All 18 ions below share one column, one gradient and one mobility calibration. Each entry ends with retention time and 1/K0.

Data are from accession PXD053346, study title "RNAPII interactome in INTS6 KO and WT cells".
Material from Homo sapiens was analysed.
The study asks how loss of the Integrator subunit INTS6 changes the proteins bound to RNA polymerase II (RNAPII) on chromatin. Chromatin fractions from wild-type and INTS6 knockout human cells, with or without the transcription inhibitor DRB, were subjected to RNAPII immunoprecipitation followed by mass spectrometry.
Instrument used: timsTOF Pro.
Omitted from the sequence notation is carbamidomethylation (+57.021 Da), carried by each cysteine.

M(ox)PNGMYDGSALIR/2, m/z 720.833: 23.0 min, 1/K0 0.961
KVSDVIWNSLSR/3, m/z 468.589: 27.2 min, 1/K0 0.729
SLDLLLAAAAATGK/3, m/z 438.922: 39.9 min, 1/K0 0.762
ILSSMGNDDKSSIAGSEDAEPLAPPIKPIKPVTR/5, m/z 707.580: 24.9 min, 1/K0 0.946
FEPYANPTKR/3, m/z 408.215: 12.4 min, 1/K0 0.725
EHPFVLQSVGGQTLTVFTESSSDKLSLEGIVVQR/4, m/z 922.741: 40.9 min, 1/K0 1.025
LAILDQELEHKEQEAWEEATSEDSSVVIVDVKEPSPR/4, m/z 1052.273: 35.8 min, 1/K0 1.184
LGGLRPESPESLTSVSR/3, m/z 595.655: 21.1 min, 1/K0 0.796
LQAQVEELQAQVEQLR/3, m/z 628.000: 32.4 min, 1/K0 0.880
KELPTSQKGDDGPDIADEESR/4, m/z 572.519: 12.3 min, 1/K0 0.764
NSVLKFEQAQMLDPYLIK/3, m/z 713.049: 34.7 min, 1/K0 0.913
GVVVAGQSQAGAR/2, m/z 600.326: 10.2 min, 1/K0 0.869
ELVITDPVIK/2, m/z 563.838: 28.2 min, 1/K0 0.887
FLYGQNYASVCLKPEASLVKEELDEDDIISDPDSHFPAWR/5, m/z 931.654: 39.1 min, 1/K0 1.031
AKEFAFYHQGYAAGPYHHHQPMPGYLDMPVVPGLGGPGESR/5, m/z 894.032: 29.2 min, 1/K0 1.118
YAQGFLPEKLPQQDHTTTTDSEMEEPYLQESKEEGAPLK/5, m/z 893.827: 26.6 min, 1/K0 1.011
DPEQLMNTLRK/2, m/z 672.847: 23.6 min, 1/K0 0.954
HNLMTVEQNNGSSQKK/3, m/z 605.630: 8.4 min, 1/K0 0.843